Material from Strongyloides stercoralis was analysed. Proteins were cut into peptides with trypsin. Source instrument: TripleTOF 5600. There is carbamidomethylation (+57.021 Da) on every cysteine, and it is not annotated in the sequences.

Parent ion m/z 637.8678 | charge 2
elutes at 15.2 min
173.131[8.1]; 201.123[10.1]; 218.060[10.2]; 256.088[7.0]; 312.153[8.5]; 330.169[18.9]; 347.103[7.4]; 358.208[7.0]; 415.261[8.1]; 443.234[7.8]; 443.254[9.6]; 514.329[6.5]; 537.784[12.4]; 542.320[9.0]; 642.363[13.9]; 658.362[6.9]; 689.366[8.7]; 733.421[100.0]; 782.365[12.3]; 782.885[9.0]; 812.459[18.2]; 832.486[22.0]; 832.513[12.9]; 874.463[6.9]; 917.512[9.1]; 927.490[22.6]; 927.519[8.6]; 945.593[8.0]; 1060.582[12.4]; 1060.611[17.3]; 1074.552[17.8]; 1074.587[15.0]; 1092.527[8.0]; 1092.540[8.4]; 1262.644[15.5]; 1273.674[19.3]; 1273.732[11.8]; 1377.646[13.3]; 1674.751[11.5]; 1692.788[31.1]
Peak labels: b3-H2O (312.15) | b3 (330.17) | a4 (415.26) | b4 (443.25) | a5 (514.33) | b5 (542.32) | y7 (733.42) | y8 (832.49) | y9 (945.59) | y10 (1060.61)
Rank 1: LTDIVPIYVGGK
Probability: 90%
Elemental formula: C60H99N13O17
Calculated mass: 1273.7282 Da
Precursor error: -5.6 ppm
Intensity explained: 36%
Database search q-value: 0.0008
Species: Strongyloides stercoralis
Observed mass: 1273.721 Da
Stretches of unproven order: L1-T2, P6-K12